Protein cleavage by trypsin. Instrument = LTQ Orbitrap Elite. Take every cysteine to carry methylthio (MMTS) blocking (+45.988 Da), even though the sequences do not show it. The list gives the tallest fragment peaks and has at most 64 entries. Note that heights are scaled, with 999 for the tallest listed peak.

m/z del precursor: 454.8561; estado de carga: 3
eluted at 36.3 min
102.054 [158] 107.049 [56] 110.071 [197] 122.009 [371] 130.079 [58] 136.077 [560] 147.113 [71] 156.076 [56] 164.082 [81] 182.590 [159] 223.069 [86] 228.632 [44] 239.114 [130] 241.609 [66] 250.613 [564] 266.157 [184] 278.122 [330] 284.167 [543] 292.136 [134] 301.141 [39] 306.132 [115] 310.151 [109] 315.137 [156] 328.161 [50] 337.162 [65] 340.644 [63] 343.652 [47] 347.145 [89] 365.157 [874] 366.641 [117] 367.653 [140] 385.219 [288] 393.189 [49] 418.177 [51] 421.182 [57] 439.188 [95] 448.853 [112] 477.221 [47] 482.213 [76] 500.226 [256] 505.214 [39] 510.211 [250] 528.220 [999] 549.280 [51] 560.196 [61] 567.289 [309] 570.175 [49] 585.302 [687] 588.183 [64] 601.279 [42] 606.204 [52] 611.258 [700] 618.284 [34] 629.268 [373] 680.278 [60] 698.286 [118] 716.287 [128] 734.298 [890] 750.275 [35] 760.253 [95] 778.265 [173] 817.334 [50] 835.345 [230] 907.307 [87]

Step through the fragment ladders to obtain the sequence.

From precursor m/z 454.8561 and charge 3+, the neutral mass comes to 1361.546 Da.

Series: y; read from: C-terminus; start: water plus a proton (19.018):
y1 147.113: +128.095 = K
y3 385.219: +238.106 = maybe H + T; order not shown
y5 585.302: +200.083 = maybe A + E; order not shown
y6 734.298: +148.996 = C(+45.99)
y7 835.345: +101.047 = T
MH+ minus the last y ion: 527.21 = an unread stretch

From the N-terminus, the b series, with one proton (1.007) as its origin:
b1 164.082: +163.075 = possibly Y
b2 278.122: +114.040 = N
b3 365.157: +87.035 = S
b4 528.220: +163.063 = Y
b5 629.268: +101.048 = T
b6 778.265: +148.997 = C(+45.99)
b7 907.307: +129.042 = E

Given the precursor mass, the b ion at 907.307 and the y ion at 385.219 break bonds that are 71.04 apart: A

Sequence with mass gaps: [gap 163.075]NSYTCEA[gap 238.106]K.

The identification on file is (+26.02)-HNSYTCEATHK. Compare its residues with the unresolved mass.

The gap of 163.075 is (+26.02)-H, calculated 163.075.
The gap of 238.106 is TH, calculated 238.107.
The whole peptide comes to 1361.549 Da, against 1361.546 measured.

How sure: 90%
Peak annotations: immonium E 102.054 | immonium H 110.071 | immonium Y 136.077 | y1 147.113 | b1 164.082 | y4++ 228.632 | internal TH 239.114 | b2 278.122 | b5-H2O++ 306.132 | internal ATH 310.151 | b5++ 315.137 | a3 337.162 | b3-H2O 347.145 | b3 365.157 | y6++ 367.653 | y3 385.219 | y7++ 418.177 | precursor-H2O+++ 448.853 | a4 500.226 | b4-H2O 510.211 | b4 528.220 | y5-H2O 567.289 | y5 585.302 | b5-H2O 611.258 | b5 629.268 | y6-H2O 716.287 | y6 734.298 | a6 750.275 | b6-H2O 760.253 | b6 778.265 | y7-H2O 817.334 | y7 835.345 | b7 907.307